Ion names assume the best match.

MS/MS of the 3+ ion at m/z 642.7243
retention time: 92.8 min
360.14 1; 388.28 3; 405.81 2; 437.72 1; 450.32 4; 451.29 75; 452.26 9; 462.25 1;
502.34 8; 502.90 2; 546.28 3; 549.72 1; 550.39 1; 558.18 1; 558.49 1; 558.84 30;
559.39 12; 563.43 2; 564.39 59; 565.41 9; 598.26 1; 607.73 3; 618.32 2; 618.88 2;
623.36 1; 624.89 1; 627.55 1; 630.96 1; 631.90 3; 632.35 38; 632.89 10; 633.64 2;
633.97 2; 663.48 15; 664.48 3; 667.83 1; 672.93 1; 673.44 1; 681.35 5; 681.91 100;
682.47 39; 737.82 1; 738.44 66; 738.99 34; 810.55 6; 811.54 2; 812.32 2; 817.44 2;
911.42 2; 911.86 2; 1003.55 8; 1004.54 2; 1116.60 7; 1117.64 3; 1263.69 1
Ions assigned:
mz,ion
451.29,y1+
452.26,y1+ iso1
502.34,b7++
558.84,b8++
564.39,y2+
565.41,y2+ iso1
632.35,b9++
663.48,y3+
664.48,y3+ iso1
681.91,b10++
738.44,b11++
810.55,y4+
811.54,y4+ iso1
1003.55,b7+
1004.54,b7+ iso1
1116.60,b8+
1117.64,b8+ iso1
Candidate: (tmtpro)-QLVGDGELFVLK(tmtpro)
Probability correct: 99%
Formula: C77[13C]14H150N16[15N]4O24 | Calculated mass: 1925.1483 Da | Matched intensity: 74% | Cleavages seen: 5 of 11 | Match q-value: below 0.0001 | Protein's organism: Streptomyces formicae | Measured neutral mass: 1925.151 Da | Order not fixed by the main ion series: Q1-E7

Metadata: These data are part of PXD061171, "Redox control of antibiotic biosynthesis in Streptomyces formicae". Organism: Streptomyces formicae. Recorded for this sample: material: whole-cell biomass; medium: SFM agar; time: 5 days growth. Proteolysis: trypsin. The spectra come from Orbitrap Eclipse, and fragmentation was by CID. MS2 resolution: low (0.5 m/z tolerance).